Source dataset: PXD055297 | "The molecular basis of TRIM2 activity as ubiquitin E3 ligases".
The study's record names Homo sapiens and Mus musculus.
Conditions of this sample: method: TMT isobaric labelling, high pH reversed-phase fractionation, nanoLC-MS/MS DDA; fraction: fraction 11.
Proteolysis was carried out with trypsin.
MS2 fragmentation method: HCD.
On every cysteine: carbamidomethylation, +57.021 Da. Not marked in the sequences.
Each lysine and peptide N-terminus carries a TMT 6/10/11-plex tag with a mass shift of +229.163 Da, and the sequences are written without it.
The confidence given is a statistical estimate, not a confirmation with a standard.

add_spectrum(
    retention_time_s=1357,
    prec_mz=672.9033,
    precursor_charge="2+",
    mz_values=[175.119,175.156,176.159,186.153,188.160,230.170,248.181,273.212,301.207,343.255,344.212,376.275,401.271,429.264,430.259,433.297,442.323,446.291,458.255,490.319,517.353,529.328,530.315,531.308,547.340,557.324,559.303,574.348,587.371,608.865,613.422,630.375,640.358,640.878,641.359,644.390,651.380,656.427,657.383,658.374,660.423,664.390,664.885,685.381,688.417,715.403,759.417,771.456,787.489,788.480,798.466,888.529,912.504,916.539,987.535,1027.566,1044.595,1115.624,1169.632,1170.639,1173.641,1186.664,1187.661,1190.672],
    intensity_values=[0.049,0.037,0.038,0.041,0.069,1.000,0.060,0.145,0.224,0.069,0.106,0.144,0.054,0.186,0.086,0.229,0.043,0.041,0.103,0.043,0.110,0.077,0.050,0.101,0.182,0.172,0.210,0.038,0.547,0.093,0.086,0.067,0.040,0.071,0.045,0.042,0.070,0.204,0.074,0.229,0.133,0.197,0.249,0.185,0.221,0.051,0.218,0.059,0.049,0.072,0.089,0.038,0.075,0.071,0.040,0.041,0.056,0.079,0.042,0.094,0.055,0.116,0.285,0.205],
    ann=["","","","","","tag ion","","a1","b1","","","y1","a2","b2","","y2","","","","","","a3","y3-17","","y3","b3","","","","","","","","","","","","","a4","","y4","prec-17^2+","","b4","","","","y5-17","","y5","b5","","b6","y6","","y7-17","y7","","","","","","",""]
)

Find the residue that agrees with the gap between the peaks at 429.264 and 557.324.
Gap of 128.060 observed, consistent with residue mass 128.059 for glutamine (Q).

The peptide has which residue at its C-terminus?
It is lysine (K).

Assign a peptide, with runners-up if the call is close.
AQQQLNGK (prob. 99%)

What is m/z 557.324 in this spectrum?
m/z: 557.324 | Ion: b3 | Description: the first 3 residues (AQQ), charge 1+

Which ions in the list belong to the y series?
y1, y2, y3, y4, y5, y6 and y7.

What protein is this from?
STE20-like serine/threonine-protein kinase (Slk, O54988, Mus musculus), residues 842 to 849.

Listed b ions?
b1, b2, b3, b4, b5 and b6.